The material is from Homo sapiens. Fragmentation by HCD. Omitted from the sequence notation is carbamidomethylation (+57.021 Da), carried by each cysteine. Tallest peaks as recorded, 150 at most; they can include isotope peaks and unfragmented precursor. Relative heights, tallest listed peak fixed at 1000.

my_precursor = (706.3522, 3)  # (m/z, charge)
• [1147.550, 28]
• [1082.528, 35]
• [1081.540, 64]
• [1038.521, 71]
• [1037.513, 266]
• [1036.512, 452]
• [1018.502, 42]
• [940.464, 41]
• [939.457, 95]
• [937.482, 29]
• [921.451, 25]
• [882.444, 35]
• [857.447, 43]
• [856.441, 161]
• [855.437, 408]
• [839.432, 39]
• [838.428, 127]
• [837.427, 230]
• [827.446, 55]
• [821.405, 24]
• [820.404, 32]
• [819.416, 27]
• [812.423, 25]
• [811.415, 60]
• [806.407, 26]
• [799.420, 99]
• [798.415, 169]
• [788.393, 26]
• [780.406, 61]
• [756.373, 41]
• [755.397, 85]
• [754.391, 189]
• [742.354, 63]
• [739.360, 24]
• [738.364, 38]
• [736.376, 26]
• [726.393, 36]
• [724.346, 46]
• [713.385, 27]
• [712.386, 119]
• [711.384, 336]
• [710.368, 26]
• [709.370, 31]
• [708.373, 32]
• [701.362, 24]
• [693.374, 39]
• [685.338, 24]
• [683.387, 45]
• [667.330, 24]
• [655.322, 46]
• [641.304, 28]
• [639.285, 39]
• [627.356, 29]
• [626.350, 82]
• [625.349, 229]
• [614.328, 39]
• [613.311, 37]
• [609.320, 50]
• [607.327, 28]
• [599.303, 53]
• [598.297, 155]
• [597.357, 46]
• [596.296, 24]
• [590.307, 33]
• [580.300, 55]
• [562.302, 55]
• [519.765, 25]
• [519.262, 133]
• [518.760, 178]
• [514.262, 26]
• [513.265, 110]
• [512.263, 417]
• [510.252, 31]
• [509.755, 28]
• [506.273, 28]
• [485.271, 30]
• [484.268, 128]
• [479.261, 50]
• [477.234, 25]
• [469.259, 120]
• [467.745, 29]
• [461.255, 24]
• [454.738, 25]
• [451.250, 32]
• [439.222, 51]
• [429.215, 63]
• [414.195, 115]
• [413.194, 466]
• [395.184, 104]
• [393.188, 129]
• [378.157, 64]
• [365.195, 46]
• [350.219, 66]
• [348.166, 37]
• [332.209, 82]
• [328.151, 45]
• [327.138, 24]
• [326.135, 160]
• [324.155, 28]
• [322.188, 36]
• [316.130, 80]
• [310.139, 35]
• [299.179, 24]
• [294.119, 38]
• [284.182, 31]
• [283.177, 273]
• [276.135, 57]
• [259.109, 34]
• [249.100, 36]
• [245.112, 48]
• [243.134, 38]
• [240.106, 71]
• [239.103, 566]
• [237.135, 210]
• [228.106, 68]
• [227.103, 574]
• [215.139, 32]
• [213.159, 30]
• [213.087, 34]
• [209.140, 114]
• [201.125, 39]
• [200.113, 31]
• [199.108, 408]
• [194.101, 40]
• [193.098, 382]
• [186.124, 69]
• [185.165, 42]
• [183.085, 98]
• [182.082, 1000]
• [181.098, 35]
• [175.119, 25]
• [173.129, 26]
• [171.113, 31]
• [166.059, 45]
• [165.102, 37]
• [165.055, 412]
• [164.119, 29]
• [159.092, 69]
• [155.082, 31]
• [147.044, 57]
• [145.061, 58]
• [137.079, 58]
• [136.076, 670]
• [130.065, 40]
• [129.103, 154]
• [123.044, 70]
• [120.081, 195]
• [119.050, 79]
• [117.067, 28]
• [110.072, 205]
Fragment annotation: 182.082 y1, 239.103 y2, 326.135 y3, 439.222 y4, 882.444 y7, 939.457 y8, 1036.512 y9, 518.760 y9^2+, 921.451 y16^2+, 276.135 b2, 413.194 b3, 512.263 b4, 625.349 b5, 754.391 b6, 855.437 b7, 1081.540 b9, 1018.502 y9-H2O, 509.755 y9-H2O^2+, 1147.550 y10-H2O, 259.109 b2-NH3, 395.184 b3-H2O, 736.376 b6-H2O, 837.427 b7-H2O, 467.745 b8-H2O^2+, 484.268 a4, 597.357 a5, 726.393 a6, 827.446 a7, 117.067 internal SG-CO, 145.061 internal SG, 155.082 internal PG, 171.113 internal TP-CO, 173.129 internal LS-CO, 181.098 internal TP-H2O, 185.165 internal VI-CO, 186.124 internal GK, 199.108 internal TP, 201.125 internal LS, 209.140 internal HV-CO, 213.159 internal VI, 215.139 internal IE-CO, 227.103 internal PE, 237.135 internal HV, 243.134 internal IE, 283.177 internal PGK, 310.139 internal ETP-H2O, 316.130 internal WE, 324.155 internal PEP, 328.151 internal ETP, 350.219 internal HVI, 365.195 internal QHV, 429.215 internal WEL, 469.259 internal PGKW, 479.261 internal HVIE, 598.297 internal PGKWE, 711.384 internal PGKWEL, 110.072 immonium H, 120.081 immonium F, 136.076 immonium Y, 159.092 immonium W, 137.079 immonium Y M+1, 183.085 y1 M+1, 200.113 internal TP M+1, 228.106 internal PE M+1, 240.106 y2 M+1, 284.182 internal PGK M+1, 327.138 y3 M+1, 414.195 b3 M+1, 485.271 a4 M+1, 510.252 y9-H2O^2+ M+1, 513.265 b4 M+1, 519.262 y9^2+ M+1, 519.765 y9^2+ M+2, 599.303 internal PGKWE M+1, 626.350 b5 M+1, 627.356 b5 M+2, 712.386 internal PGKWEL M+1, 713.385 internal PGKWEL M+2, 755.397 b6 M+1, 838.428 b7-H2O M+1, 839.432 b7-H2O M+2, 856.441 b7 M+1, 857.447 b7 M+2, 940.464 y8 M+1, 1037.513 y9 M+1, 1038.521 y9 M+2
First choice: FQHVIETPEPGKWELSGY - 0.99
Mods: none
Molecular formula: C99H141N23O29
Explained intensity: 76%
Bonds covered: 13 of 17
Source protein: Glucokinase regulatory protein (GCKR, Q14397)
Residues: 7-24